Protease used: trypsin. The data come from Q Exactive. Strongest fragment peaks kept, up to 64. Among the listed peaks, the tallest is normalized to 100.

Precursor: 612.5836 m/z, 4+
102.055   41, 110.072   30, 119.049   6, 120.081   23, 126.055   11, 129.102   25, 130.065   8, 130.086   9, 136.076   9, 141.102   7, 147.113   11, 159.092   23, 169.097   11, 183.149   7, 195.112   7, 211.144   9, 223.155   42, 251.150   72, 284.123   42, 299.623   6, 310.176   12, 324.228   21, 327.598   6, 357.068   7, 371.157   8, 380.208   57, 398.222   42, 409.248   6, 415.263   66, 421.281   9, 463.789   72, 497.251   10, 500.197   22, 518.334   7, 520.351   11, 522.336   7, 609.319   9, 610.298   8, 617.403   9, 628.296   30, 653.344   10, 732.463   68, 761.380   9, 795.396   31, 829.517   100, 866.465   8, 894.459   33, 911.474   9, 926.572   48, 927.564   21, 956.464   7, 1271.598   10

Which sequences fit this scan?
HLFPNWVKPADSEPPPLLVYK
Est. probability: 0.99
Next best: nothing close

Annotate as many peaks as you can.
829.517 (y7), 251.150 (b2), 463.789 (y8++), 732.463 (y6), 415.263 (y7++), 380.208 (b3-H2O), 926.572 (y8), 398.222 (b3), 223.155 (a2), 284.123 (PAD internal), 102.055 (immonium E), 894.459 (b7), 795.396 (b6), 110.072 (immonium H), 129.102 (y1-H2O), 120.081 (immonium F), 159.092 (immonium W), 500.197 (PADSE internal), 324.228 (PLL internal), 310.176 (y2), 520.351 (PPLLV internal), 147.113 (y1), 169.097 (PA internal), 653.344 (b11++), 497.251 (PNWV internal), 211.144 (PL internal), 421.281 (PPLL internal), 130.086 (y1-NH3), 609.319 (b5), 761.380 (b13++), 617.403 (PPPLLV internal), 136.076 (immonium Y), 371.157 (PADS internal), 866.465 (a7), 518.334 (PPPLL internal), 183.149 (PL-CO internal), 195.112 (PP internal), 522.336 (y4), 141.102 (PA-CO internal), 409.248 (y3)

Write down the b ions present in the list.
b2, b3, b5, b6, b7, b11 and b13.

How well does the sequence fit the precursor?
With a calculated m/z of 612.5835, the error comes to +0.2 ppm.

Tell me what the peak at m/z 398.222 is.
m/z: 398.222 | Ion: b3 | Description: the first 3 residues (HLF), charge 1+

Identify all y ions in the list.
y1, y2, y3, y4, y6, y7 and y8.